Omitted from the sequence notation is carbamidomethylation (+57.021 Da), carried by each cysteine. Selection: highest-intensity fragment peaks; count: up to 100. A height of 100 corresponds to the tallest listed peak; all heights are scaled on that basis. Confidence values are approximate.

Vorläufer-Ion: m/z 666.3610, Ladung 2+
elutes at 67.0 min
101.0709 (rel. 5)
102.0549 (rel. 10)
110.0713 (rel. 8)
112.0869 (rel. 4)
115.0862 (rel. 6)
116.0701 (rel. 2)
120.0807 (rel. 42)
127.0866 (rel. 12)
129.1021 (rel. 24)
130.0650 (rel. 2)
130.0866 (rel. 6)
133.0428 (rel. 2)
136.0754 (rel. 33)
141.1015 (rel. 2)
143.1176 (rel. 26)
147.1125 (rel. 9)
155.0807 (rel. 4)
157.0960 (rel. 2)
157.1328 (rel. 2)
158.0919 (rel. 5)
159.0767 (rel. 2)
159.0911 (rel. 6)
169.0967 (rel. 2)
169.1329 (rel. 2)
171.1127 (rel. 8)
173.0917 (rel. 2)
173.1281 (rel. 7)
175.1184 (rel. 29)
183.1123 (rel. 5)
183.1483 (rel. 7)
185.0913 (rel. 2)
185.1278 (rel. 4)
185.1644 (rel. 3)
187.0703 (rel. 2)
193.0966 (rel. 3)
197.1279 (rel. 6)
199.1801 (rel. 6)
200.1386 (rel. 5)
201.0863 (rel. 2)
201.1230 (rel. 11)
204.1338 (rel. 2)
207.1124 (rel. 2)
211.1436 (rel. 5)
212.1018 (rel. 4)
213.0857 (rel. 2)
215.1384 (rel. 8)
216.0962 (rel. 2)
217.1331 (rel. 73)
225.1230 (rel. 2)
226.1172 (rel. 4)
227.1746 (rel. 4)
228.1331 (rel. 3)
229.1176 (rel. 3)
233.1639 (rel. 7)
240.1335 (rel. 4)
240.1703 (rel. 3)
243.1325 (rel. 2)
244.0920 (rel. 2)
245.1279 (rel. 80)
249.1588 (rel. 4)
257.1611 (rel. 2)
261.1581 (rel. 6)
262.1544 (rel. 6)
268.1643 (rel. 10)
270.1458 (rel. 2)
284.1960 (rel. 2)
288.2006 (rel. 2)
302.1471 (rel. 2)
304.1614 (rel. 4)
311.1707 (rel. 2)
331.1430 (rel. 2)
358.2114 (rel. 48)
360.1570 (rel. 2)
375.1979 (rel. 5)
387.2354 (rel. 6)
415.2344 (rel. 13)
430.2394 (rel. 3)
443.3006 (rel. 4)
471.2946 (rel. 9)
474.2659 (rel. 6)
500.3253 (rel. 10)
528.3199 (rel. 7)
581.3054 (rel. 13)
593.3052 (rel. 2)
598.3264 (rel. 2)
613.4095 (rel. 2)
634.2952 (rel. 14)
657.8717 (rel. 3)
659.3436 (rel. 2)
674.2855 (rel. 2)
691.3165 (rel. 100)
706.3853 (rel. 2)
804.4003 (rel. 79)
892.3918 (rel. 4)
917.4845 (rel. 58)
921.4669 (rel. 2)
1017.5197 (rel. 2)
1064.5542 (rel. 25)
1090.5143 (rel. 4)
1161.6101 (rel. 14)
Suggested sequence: GLPFLLGCVAER (confidence 99%)
Mods: only the fixed ones; Chemical formula: C60H98N16O16S; Calculated monoisotopic mass: 1330.7067 Da; Precursor error: +0.5 ppm; Intensity explained: 74%; Bond coverage: 10 of 11; Protein: Nucleotide exchange factor Fes1 domain-containing protein (PHATRDRAFT_47062, B7G2B4); Measured neutral mass: 1330.707 Da; Residues the ladder does not order: G1-L2
Annotated peaks: 102.0549 is imm. E | 112.0869 is imm. R-NH3 | 120.0807 is imm. F | 133.0428 is imm. C(cam) | 143.1176 is a2 | 158.0919 is y1-NH3 | 171.1127 is b2 | 173.0917 is int(AE-CO) | 175.1184 is y1 | 183.1483 is int(LP-CO) | 199.1801 is int(LL-CO) | 201.0863 is int(AE) | 211.1436 is int(LP) | 217.1331 is int(PF-CO) | 227.1746 is int(LL) | 233.1639 is int(FL-CO) | 240.1703 is a3 | 245.1279 is int(PF) | 261.1581 is int(FL) | 268.1643 is b3 | 284.1960 is int(LLG) | 304.1614 is y2 | 331.1430 is int(LGC) | 358.2114 is int(LPF) | 375.1979 is y3 | 387.2354 is a4 | 415.2344 is b4 | 471.2946 is int(LPFL) | 474.2659 is y4 | 500.3253 is a5 | 528.3199 is b5 | 581.3054 is y10^2 | 634.2952 is y5 | 674.2855 is y6-NH3 | 691.3165 is y6 | 804.4003 is y7 | 917.4845 is y8 | 1064.5542 is y9 | 1161.6101 is y10

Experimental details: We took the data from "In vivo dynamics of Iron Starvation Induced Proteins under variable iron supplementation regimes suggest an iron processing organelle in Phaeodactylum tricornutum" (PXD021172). Species sampled: Phaeodactylum tricornutum. Conditions of this sample: material: cells. Proteins were subjected to digestion with trypsin. Acquisition was done on Q Exactive Plus.